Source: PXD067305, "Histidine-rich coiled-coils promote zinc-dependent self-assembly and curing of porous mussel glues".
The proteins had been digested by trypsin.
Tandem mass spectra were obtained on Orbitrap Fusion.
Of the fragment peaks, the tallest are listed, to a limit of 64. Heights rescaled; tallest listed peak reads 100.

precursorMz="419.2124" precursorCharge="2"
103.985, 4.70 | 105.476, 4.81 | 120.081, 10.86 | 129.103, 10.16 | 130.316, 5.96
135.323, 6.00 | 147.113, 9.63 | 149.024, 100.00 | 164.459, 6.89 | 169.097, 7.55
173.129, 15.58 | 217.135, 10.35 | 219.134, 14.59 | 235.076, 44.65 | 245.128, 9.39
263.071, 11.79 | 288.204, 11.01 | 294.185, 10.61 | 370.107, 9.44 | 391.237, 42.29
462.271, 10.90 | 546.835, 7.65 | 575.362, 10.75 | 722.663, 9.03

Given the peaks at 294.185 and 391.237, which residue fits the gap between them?
Delta = 97.052; match: proline (P) (residue mass 97.053).

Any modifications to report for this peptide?
The answer is yes: carboxymethylation on C2.

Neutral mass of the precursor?
Result 836.410 Da; calc: (m/z − 1.00728) × 2.

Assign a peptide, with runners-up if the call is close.
  TC[Carboxymethyl]IAPFK (confidence 0.98)

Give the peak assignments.
imm(F) 120.081, y1-H2O+ 129.103, y1+ 147.113, a2+ 235.076, b2+ 263.071, y2+ 294.185, y3+ 391.237, y4+ 462.271, y5+ 575.362

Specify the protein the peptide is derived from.
Uncharacterized protein (MEDL_41609, A0A8S3TE58), residues 208 to 214.